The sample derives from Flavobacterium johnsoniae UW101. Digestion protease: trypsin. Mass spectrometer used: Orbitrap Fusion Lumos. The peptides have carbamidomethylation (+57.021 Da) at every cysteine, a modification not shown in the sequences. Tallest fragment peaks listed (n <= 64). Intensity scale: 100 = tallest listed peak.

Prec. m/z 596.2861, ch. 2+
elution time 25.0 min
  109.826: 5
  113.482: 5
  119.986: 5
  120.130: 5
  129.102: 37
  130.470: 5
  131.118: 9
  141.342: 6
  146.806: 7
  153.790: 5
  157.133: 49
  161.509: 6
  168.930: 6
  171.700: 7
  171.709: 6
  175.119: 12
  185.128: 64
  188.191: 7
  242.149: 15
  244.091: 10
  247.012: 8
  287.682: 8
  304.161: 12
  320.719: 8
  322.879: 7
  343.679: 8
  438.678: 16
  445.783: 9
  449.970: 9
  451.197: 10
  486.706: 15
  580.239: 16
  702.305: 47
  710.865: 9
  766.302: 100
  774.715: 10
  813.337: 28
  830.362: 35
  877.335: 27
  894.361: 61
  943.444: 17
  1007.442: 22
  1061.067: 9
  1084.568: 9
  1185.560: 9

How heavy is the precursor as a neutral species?
1190.558 Da. Working: subtract the proton mass 1.00728 from the m/z, then multiply by 2.

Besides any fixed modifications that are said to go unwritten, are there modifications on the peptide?
Yes. Modification(s): oxidation on M8.

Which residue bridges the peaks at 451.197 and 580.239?
The match is glutamate (E): gap 129.042, residue mass 129.043.

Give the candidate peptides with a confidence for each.
ALIQGEEM[Oxidation]ER
Posterior probability: 99%
Not ruled out: none in contention

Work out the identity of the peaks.
766.30 -> y6+; 185.13 -> b2+; 894.36 -> y7+; 157.13 -> a2+; 702.31 -> y6-CH4SO+; 830.36 -> y7-CH4SO+; 877.34 -> y7-NH3+; 1007.44 -> y8+; 943.44 -> y8-CH4SO+; 438.68 -> y7-H2O++; 580.24 -> y4+; 242.15 -> int IQ; 175.12 -> y1+; 304.16 -> y2+; 451.20 -> y3+

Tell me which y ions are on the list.
y1, y2, y3, y4, y6, y7 and y8.

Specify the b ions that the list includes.
b2.

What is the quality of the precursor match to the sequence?
The theoretical m/z is 596.2873, which gives an error of -2.1 ppm.